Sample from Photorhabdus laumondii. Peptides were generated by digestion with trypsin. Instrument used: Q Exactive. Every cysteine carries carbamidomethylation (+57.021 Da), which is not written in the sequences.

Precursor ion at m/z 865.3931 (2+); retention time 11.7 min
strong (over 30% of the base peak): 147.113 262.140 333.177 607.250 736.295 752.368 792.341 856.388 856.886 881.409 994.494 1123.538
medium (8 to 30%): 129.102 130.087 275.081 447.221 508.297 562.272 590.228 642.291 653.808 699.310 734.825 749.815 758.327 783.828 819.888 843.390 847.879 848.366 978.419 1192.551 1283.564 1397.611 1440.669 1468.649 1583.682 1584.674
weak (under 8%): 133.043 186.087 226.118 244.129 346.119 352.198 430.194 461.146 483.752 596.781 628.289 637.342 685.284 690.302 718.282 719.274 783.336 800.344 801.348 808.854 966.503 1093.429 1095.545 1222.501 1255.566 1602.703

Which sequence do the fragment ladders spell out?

The precursor's neutral mass is 1728.772 Da, given m/z 865.3931 and charge 2+.

The y series goes from the C-terminus, and its starting value is water plus a proton (19.018):
y1 147.113: +128.095 = K
y2 262.140: +115.027 = D
y3 333.177: +71.037 = A
y4 447.221: +114.044 = N
y5 607.250: +160.029 = C(+57.02)
y6 736.295: +129.045 = E
y8 978.419: +242.124 = tentatively E + L/I, or K + N, order unknown
What remains between the final y ion and the whole peptide (MH+)? 751.36 = an unread stretch

The b series goes from the N-terminus, and its starting value is a proton (1.007):
b 352.198: +351.191 = an unread stretch
b 508.297: +156.099 = R
b 637.342: +129.045 = E
b 752.368: +115.026 = D
b 881.409: +129.041 = E
b 994.494: +113.085 = L/I
b 1123.538: +129.044 = E
b 1283.564: +160.026 = C(+57.02)
b 1397.611: +114.047 = N
b 1468.649: +71.038 = A
b 1583.682: +115.033 = D
The last b ion falls 128.09 short of MH+ minus water, which corresponds to K

Sequence with mass gaps: {351.191}REDELECNADK. Each L may be isoleucine.

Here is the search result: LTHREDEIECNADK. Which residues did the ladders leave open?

- LTH: calculated 351.191, observed 351.191
Calculated mass 1728.774 Da; observed 1728.772 Da.

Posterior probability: 99%
Fragment assignments:
147.113 y1
262.140 y2
333.177 y3
447.221 y4
607.250 y5
736.295 y6
978.419 y8
758.327 y12++
808.854 y13++
352.198 b3
508.297 b4
637.342 b5
752.368 b6
881.409 b7
994.494 b8
1123.538 b9
562.272 b9++
1283.564 b10
642.291 b10++
1397.611 b11
699.310 b11++
1468.649 b12
734.825 b12++
1583.682 b13
792.341 b13++
129.102 y1-H2O
130.087 y1-NH3
244.129 y2-H2O
430.194 y4-NH3
590.228 y5-NH3
718.282 y6-H2O
749.815 y12-NH3++
800.344 y13-NH3++
690.302 b11-H2O++
783.336 b13-H2O++
783.828 b13-NH3++
966.503 a8
1095.545 a9
1255.566 a10
1440.669 a12
856.388 prec-H2O++
856.886 prec-NH3++
186.087 int NA
275.081 int CN
346.119 int CNA
461.146 int CNAD
133.043 C(cam) immonium
1584.674 b13 13C